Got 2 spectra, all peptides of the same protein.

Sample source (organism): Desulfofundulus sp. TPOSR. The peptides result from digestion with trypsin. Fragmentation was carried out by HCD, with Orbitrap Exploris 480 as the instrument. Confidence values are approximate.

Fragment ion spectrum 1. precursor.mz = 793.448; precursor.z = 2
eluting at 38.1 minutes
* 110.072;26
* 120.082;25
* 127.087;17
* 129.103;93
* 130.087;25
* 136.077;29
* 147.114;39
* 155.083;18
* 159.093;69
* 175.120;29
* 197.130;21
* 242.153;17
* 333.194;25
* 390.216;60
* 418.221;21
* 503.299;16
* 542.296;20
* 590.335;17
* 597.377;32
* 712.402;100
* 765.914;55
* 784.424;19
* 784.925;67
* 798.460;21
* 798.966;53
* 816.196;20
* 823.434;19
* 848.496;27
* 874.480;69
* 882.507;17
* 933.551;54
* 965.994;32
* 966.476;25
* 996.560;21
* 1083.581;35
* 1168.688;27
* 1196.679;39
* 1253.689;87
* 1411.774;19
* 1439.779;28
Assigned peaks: 712.402 = b6, 129.103 = y1-H2O, 1253.689 = b12, 874.480 = y8, 159.093 = Imm-W, 784.925 = parent-NH3++, 390.216 = y3, 1196.679 = b11, 147.114 = y1, 1083.581 = b10, 597.377 = b5, 1439.779 = b13, 333.194 = y2, 130.087 = y1-NH3, 996.560 = b9, 542.296 = b10++, 784.424 = parent-H2O++, 1411.774 = y13-H2O, 590.335 = y5, 882.507 = b8, 503.299 = y4
ID: RDILVDGLNSLGWK (0.90)

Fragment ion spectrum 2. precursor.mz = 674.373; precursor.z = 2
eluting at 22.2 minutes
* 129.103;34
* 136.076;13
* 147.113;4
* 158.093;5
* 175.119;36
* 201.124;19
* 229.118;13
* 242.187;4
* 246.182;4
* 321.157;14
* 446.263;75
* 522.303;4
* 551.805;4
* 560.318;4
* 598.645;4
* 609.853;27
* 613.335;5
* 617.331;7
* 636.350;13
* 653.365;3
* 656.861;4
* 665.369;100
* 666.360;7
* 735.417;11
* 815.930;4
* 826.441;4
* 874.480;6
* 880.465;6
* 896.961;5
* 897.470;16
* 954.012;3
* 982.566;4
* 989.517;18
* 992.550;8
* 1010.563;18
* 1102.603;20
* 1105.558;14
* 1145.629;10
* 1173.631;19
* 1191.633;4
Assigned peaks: 665.369 = parent-H2O++, 446.263 = y7++, 175.119 = y1, 609.853 = y10++, 1102.603 = y9-NH3, 201.124 = a2, 1173.631 = b10, 989.517 = y8-NH3, 1010.563 = b9, 897.470 = b8, 321.157 = y2-NH3, 136.076 = Imm-Y, 229.118 = b2, 636.350 = y5, 735.417 = y6, 1145.629 = a10, 992.550 = b9-H2O, 874.480 = y7-NH3, 880.465 = b8-NH3, 613.335 = b5, 158.093 = y1-NH3, 982.566 = a9, 826.441 = b7, 522.303 = y4, 551.805 = y9-NH3++, 560.318 = y9++
ID: EVIDRVNALYR (0.99)

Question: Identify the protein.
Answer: LL-diaminopimelate aminotransferase (dapL, A0A1M6BR64, Desulfofundulus thermosubterraneus).

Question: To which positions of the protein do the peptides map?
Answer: EVIDRVNALYR (290-300), RDILVDGLNSLGWK (303-316).

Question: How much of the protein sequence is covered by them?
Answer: 6% coverage, from 25 of 392 residues.